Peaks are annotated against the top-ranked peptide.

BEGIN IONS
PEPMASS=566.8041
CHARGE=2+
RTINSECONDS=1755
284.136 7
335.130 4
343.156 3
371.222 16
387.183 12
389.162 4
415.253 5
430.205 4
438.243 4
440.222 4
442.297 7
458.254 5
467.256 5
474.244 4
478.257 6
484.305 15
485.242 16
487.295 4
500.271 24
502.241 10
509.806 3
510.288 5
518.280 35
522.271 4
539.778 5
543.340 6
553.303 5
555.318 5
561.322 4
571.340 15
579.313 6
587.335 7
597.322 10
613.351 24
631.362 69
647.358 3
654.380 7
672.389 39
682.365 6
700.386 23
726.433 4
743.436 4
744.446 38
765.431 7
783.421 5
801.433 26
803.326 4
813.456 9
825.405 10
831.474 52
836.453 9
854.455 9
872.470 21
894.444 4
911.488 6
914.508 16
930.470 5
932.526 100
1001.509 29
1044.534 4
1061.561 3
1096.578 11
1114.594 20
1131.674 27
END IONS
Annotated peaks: y8 (932.53); y5 (631.36); y7 (831.47); y6 (744.45); y4 (518.28); b9 (1001.51); y5-H2O (613.35); y4-H2O (500.27); b8 (872.47); internal LKE (371.22); y8-H2O (914.51); internal LLKE (484.31); internal KEE (387.18); b5 (502.24); b6-H2O (597.32); y7-H2O (813.46); b8-H2O (854.46); internal SLLK (442.30); y8-NH3 2+ (458.25); internal TSLL (415.25); b4 (389.16); y6-H2O (726.43); b7 (743.44); y9-NH3 (1044.53); y9-H2O 2+ (522.27); y9 (1061.56)
Putative peptide: AETSLLKEEL, probability 99%
Chemical formula: C49H85N11O19
Monoisotopic mass: 1131.6023 Da
Explained intensity: 62%
Order not shown by the fragments: none

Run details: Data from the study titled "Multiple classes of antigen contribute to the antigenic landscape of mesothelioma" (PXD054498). Organism(s): Homo sapiens. Enzyme field: none; sample not digested. The peptides were measured on Bruker Daltonics timsTOF series.